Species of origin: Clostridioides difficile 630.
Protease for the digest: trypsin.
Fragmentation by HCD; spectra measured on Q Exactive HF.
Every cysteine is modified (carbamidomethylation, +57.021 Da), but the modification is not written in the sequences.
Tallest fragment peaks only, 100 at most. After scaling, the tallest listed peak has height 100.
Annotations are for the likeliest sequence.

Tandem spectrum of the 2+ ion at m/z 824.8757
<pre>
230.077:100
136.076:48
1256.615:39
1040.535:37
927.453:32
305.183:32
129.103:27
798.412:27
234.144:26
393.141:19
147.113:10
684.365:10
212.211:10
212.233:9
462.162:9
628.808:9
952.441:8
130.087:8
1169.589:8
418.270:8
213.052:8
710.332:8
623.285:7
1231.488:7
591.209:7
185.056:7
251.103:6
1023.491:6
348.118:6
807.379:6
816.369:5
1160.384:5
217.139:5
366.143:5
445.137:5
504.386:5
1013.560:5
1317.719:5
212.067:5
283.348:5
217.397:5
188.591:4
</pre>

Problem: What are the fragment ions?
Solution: 129.103: y1-H2O, 130.087: y1-NH3, 136.076: Y immonium, 147.113: y1, 212.067: b2-H2O, 213.052: b2-NH3, 230.077: b2, 234.144: y2, 251.103: internal YS, 305.183: y3, 393.141: b3, 418.270: y4, 462.162: b4-H2O, 591.209: b5-H2O, 628.808: y11++, 684.365: y6, 798.412: y7, 816.369: p-NH3++, 927.453: y8, 1040.535: y9, 1169.589: y10, 1231.488: b10, 1256.615: y11

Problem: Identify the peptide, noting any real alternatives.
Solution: DNYSELENHEIASK, 0.99